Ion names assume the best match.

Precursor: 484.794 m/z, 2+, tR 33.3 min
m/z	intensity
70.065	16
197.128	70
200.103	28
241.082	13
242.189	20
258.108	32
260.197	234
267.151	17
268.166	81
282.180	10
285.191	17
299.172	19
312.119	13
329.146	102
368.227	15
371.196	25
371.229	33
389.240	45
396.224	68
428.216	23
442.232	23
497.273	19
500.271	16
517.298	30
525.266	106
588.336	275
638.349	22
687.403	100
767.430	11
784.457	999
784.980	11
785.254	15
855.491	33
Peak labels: y2 +LK (260.20), y3 +E (389.24), y4 +Q (517.30), y5 +A (588.34), y6 +V (687.40), y7 +P (784.46), y8 +A (855.49), b3 +LAP (282.18), y2-H2O (242.19), y3-H2O (371.23), y4-NH3 (500.27), y7-NH3 (767.43), int(PV) (197.13), int(AQ) (200.10), int(QE) (258.11), int(APV) (268.17), int(VAQ) (299.17), int(AQE) (329.15), int(QEL) (371.20), int(PVAQ) (396.22), int(VAQE) (428.22), int(AQEL) (442.23), int(PVAQE) (525.27), int(PVAQEL) (638.35), imm P (70.07)
Peptide call: LAPVAQELK
Chance of being right: 99%
Mods: none | Cleavages seen: 7 of 8 | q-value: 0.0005 | Stretches of unproven order: L8-K9

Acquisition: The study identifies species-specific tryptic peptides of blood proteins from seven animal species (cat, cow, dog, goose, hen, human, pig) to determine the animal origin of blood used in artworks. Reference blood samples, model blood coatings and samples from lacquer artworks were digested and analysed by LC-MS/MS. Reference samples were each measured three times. Sample conditions: extract: tryptic peptide digest. Digestion enzyme: trypsin. MS used: timsTOF HT.